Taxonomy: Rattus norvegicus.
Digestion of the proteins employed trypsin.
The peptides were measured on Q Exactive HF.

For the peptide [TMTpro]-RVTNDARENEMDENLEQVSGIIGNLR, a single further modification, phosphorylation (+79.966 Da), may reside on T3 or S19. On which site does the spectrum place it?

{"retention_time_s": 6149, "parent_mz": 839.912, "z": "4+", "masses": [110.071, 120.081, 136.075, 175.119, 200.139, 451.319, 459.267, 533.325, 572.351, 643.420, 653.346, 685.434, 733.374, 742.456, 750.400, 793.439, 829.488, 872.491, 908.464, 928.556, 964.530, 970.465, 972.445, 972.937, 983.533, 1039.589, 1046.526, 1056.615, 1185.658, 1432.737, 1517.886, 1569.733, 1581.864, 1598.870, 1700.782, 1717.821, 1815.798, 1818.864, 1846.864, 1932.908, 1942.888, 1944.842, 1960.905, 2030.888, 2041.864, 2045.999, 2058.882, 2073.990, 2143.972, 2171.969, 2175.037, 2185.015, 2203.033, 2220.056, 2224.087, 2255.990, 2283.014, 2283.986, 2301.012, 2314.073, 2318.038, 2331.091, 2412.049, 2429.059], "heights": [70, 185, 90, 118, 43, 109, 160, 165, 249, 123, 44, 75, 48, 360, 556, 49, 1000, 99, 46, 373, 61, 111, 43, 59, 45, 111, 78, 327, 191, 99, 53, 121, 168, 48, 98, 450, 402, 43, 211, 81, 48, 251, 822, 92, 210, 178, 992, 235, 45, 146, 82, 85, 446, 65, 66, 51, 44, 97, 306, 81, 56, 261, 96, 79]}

The site is T3: [TMTpro]-RVT[Phospho]NDARENEMDENLEQVSGIIGNLR. Checked against y8 at 829.488, b12 at 1815.798 and b14 at 2058.882: T3 fits, no fit for S19.

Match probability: 0.99
Interpreted peaks:
175.119 → y1
459.267 → y4
572.351 → y5
643.420 → b3-H3PO4
685.434 → y6
742.456 → y7
829.488 → y8
872.491 → b5-H3PO4
928.556 → y9
970.465 → b5
1039.589 → y10-NH3
1056.615 → y10
1185.658 → y11
1569.733 → b10
1700.782 → b11
1717.821 → b12-H3PO4
1815.798 → b12
1846.864 → b13-H3PO4
1944.842 → b13
1960.905 → b14-H3PO4
2030.888 → a14
2041.864 → b14-NH3
2058.882 → b14
2073.990 → b15-H3PO4
2143.972 → a15
2171.969 → b15
2203.033 → b16-H3PO4
2283.014 → b16-H2O
2283.986 → b16-NH3
2301.012 → b16
2331.091 → b17-H3PO4
2412.049 → b17-NH3
2429.059 → b17